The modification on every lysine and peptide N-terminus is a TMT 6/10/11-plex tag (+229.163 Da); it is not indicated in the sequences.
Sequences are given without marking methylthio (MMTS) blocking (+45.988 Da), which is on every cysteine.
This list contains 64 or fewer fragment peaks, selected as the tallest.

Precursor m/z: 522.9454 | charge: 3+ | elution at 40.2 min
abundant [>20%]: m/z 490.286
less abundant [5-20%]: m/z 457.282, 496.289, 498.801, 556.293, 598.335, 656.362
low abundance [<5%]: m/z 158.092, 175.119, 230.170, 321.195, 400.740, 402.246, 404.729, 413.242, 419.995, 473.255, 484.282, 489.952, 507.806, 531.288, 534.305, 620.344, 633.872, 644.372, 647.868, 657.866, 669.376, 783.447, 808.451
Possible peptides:
1) AGDT[+79.9663]IRLEAGVR (99%)
Mods: phosphorylation on T4; Formula: C60[13C]4H113N19[15N]O23P; Monoisotopic mass: 1565.8130 Da; Share of listed intensity explained: 80%; Backbone bonds with an ion: 7 of 11; Protein match: Titin (Ttn, A2ASS6); Taxon: Mus musculus
Fragment assignments:
* 158.092 = y_1-NH3
* 175.119 = y_1
* 230.170 = intact tag
* 400.740 = y_7^2
* 402.246 = y_4
* 413.242 = b_6-H3PO4^2
* 457.282 = y_8^2
* 473.255 = b_3
* 490.286 = precursor-H3PO4^3
* 498.801 = y_9-H3PO4^2
* 531.288 = y_5
* 534.305 = b_8-H3PO4^2
* 556.293 = b_4-H3PO4
* 598.335 = b_10-H3PO4^2
* 644.372 = y_6
* 647.868 = b_11-H3PO4^2
* 669.376 = b_5-H3PO4
* 783.447 = y_7-NH3

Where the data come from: The sample derives from Mus musculus. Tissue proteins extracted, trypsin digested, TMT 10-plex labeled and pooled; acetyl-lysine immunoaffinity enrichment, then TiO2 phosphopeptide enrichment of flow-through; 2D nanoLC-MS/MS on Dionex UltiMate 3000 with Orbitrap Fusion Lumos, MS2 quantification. Experimental condition: strain: C57BL/6J; material: quadriceps muscle; extract: TiO2 phosphopeptide enrichment (acetyl-lysine flow-through); sex: female; mixed groups: young, aged, aged + Corylin, pooled reference. The protein sample was treated with trypsin for digestion. Instrument for these spectra: Orbitrap Fusion Lumos.